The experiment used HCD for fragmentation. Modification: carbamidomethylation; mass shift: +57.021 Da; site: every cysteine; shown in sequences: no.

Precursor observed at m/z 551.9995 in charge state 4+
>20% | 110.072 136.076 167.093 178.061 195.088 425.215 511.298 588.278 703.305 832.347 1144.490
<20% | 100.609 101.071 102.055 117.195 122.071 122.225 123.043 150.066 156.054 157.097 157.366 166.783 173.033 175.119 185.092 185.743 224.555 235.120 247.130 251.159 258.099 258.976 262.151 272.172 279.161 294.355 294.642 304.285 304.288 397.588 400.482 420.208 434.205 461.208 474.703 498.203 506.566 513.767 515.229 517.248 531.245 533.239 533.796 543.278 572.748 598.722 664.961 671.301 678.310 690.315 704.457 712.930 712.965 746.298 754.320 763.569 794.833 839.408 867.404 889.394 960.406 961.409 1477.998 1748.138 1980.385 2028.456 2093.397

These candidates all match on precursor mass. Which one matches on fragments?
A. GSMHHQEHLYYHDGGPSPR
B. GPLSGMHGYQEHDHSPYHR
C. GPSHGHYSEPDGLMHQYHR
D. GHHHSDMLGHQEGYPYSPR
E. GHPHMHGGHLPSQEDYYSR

Which one? E, GHPHMHGGHLPSQEDYYSR. Compare the matched b and y ions: 2 for A, 1 for B, 1 for C, 5 for D and 14 for E.

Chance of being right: 99%
Assigned peaks:
m/z 101.071: Q immonium
m/z 102.055: E immonium
m/z 110.072: H immonium
m/z 136.076: Y immonium
m/z 157.097: int PS-CO
m/z 167.093: a2
m/z 175.119: y1
m/z 185.092: int PS
m/z 195.088: b2
m/z 235.120: int HP
m/z 262.151: y2
m/z 294.642: y4(2+)
m/z 425.215: y3
m/z 474.703: b9(2+)
m/z 531.245: b10(2+)
m/z 572.748: y9(2+)
m/z 588.278: y4
m/z 678.310: b13-H2O(2+)
m/z 703.305: y5
m/z 754.320: b7
m/z 832.347: y6
m/z 960.406: y7
m/z 961.409: y7+i
m/z 1144.490: y9